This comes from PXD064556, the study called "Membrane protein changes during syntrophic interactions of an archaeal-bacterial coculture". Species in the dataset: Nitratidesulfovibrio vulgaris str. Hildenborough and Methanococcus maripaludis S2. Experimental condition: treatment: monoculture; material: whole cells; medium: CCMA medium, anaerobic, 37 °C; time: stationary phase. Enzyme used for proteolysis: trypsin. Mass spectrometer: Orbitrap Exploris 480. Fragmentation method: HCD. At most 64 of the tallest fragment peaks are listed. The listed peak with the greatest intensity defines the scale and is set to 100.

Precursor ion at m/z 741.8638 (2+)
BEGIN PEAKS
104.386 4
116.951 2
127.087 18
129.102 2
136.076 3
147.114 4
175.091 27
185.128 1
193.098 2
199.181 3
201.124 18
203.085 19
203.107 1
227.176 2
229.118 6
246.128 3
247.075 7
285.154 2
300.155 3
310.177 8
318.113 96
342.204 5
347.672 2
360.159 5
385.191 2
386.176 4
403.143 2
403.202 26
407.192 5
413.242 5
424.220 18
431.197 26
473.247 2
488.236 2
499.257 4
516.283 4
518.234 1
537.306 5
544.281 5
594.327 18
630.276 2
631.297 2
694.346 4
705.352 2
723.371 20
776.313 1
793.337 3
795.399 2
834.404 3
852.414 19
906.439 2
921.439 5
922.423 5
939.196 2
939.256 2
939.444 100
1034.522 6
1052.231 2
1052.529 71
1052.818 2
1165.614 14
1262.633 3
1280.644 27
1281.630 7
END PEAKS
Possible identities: {"AMDILSEEGLNYK": "99%"}
Calculated monoisotopic mass: 1481.7072 Da | Share of listed intensity explained: 88% | Backbone bonds with an ion: 11 of 12 | Protein's organism: Methanococcus maripaludis | Precursor neutral mass: 1481.713 Da
Fragment ions: 147.114 y1+, 310.177 y2+, 424.220 y3+, 537.306 y4+, 594.327 y5+, 723.371 y6+, 852.414 y7+, 939.444 y8+, 1052.529 y9+, 1165.614 y10+, 1280.644 y11+, 203.085 b2+, 318.113 b3+, 431.197 b4+, 544.281 b5+, 129.102 y1-H2O+, 407.192 y3-NH3+, 705.352 y6-H2O+, 834.404 y7-H2O+, 921.439 y8-H2O+, 922.423 y8-NH3+, 1034.522 y9-H2O+, 1262.633 y11-H2O+, 175.091 a2+, 403.202 a4+, 516.283 a5+, 199.181 internal-IL-CO, 201.124 internal-LS, 227.176 internal-IL, 229.118 internal-DI, 247.075 internal-MD, 285.154 internal-GLN, 300.155 internal-EGL, 342.204 internal-DIL, 360.159 internal-MDI, 473.247 internal-MDIL, 136.076 imm. Y